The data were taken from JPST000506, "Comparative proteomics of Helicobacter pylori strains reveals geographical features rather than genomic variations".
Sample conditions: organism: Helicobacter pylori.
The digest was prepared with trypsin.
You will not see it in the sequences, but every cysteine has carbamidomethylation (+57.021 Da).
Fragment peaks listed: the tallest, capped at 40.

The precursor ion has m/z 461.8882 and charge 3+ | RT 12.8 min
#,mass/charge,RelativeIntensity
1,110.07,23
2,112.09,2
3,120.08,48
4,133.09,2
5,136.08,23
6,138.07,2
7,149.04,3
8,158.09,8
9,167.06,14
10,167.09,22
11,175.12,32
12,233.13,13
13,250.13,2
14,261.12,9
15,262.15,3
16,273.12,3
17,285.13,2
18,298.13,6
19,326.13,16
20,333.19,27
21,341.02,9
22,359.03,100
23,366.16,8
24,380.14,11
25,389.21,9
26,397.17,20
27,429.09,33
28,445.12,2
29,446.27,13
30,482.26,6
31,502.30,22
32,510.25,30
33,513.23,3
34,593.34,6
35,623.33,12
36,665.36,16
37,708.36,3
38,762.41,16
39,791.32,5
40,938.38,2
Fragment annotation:
  110.07 immonium H
  112.09 immonium R-NH3
  120.08 immonium F
  136.08 immonium Y
  158.09 y1-NH3
  167.09 y3²⁺
  175.12 y1
  262.15 y2
  333.19 y3
  366.16 b3
  446.27 y4
  513.23 b4
  593.34 y5
  708.36 y6
  791.32 b6
  938.38 b7
Rank 1: PMHFYDFLASR - near certain, 99%
PTMs: none
Calculated mass: 1382.6441 Da
Precursor mass error: -1.0 ppm
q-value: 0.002
Stretches of unproven order: P1-H3